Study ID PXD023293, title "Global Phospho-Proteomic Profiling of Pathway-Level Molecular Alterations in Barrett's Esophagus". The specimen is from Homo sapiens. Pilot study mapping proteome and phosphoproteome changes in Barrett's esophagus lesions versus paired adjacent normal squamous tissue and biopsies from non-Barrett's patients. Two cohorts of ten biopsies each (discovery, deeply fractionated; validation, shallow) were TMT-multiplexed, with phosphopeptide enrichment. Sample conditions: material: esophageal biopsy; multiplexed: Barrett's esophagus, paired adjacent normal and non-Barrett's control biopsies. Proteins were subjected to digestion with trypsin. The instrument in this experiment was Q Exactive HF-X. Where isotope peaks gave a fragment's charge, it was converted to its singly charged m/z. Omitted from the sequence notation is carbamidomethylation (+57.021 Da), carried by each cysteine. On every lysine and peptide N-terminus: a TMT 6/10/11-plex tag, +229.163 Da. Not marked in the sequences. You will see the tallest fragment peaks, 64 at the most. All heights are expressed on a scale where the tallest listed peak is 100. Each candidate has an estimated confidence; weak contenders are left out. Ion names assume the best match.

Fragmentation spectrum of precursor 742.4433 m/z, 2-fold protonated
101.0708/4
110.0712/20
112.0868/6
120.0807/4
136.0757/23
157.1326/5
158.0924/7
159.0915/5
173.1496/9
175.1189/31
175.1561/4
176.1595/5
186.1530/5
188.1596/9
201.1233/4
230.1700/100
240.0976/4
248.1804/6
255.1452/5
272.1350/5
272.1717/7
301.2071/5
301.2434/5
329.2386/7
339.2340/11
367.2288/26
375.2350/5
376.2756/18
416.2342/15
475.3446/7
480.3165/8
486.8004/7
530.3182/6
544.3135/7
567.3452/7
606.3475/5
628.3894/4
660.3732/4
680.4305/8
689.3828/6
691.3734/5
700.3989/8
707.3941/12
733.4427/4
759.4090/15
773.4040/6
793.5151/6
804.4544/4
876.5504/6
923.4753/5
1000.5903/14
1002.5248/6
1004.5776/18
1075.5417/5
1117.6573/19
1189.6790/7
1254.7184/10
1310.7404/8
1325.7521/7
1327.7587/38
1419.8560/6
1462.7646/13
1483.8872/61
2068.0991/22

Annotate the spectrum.
110.0712 Imm-H | 112.0868 Imm-R-NH3 | 158.0924 y1-NH3+ | 175.1189 y1+ | 230.1700 intact tag | 272.1350 y2-NH3+ | 339.2340 a1+ | 367.2288 b1+ | 480.3165 b2+ | 567.3452 b3+ | 680.4305 b4+ | 691.3734 y6+ | 733.4427 prec-H2O++ | 793.5151 b5+ | 804.4544 y7+ | 876.5504 b6-H2O+ | 1004.5776 y9+ | 1117.6573 y10+ | 1483.8872 prec+

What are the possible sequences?
HLSLLTTLSNR [99%]